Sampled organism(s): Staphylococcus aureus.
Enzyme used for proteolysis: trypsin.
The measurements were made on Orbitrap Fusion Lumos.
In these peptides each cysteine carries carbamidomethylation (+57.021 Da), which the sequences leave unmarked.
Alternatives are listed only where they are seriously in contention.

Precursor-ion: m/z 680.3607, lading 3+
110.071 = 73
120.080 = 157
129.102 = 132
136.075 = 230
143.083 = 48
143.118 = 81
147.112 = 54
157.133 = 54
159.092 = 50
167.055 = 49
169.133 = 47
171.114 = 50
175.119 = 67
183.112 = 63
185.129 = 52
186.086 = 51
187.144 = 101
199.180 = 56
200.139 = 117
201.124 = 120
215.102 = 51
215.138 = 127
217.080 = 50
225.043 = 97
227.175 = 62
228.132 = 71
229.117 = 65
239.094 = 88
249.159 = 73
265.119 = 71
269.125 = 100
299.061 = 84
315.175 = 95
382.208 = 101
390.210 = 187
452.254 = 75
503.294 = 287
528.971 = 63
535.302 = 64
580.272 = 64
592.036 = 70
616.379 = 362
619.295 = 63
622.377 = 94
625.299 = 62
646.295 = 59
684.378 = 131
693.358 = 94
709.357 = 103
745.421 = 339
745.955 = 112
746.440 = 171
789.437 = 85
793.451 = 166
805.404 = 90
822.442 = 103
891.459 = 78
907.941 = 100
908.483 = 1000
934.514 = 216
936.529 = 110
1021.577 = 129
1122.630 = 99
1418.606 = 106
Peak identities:
175.119,y1
390.210,y3
503.294,y4
616.379,y5
745.421,y6
908.483,y7
1021.577,y8
1122.630,y9
186.086,b2
891.459,y7-NH3
269.125,b3-H2O
382.208,b4-H2O
183.112,internal LS-H2O
187.144,internal TL-CO
199.180,internal LL-CO
201.124,internal LS
215.138,internal TL
227.175,internal LL
136.075,immonium Y
Interpretation: NATLLSETSTIYELITNR, probability 0.99
Modifications: none
Elemental formula: C88H147N23O32
Theoretical neutral mass: 2038.0582 Da
Error: +1.0 ppm
Explained intensity: 48%
Bonds covered: 9 of 17
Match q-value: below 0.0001
Protein: 2-succinyl-5-enolpyruvyl-6-hydroxy-3-cyclohexene-1-carboxylate synthase (menD, Q99V50)
Position in protein: 518-535
Species: Staphylococcus aureus
Stretches of unproven order: N1-A2, T3-S9, T16-N17